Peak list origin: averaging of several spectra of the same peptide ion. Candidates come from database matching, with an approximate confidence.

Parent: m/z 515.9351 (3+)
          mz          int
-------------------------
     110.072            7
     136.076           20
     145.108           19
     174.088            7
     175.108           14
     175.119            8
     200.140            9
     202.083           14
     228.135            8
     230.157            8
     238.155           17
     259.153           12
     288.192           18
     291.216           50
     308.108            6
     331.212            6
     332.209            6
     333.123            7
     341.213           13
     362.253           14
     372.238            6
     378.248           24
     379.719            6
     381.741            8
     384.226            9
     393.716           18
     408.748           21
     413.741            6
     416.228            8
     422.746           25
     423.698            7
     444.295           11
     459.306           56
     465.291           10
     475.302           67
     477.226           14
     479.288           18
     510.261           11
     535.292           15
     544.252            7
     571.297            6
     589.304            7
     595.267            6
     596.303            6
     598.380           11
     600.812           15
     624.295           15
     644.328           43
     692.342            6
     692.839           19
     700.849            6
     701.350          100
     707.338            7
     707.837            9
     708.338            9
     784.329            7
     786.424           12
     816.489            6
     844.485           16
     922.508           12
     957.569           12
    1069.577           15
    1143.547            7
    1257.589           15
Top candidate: (itraq4)-NSMFC(cam)FRPAK(itraq4)
Assignment confidence: high, 99%
Modified residues: an iTRAQ 4-plex tag on the N-terminus, carbamidomethylation on C5 and an iTRAQ 4-plex tag on K10
Calculated mass: 1544.7836 Da
Intensity explained: 35%
Cleavages seen: 8 of 9
Order not fixed by the main ion series: F6-R7
Annotated peaks: y1 = 291.216; y2 = 362.253; y3 = 459.306; y3++ = 230.157; y5++ = 381.741; y6 = 922.508; y7 = 1069.577; y7++ = 535.292; y8++ = 600.812; y9++ = 644.328; b1 = 259.153; b3 = 477.226; b4 = 624.295; b5 = 784.329; b7++ = 544.252; y4-NH3 = 598.380; a4 = 596.303; parent-NH3+++ = 510.261; cleaved tag = 145.108

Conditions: The sample was obtained from Plasmodium falciparum. MS/MS fragmentation: HCD.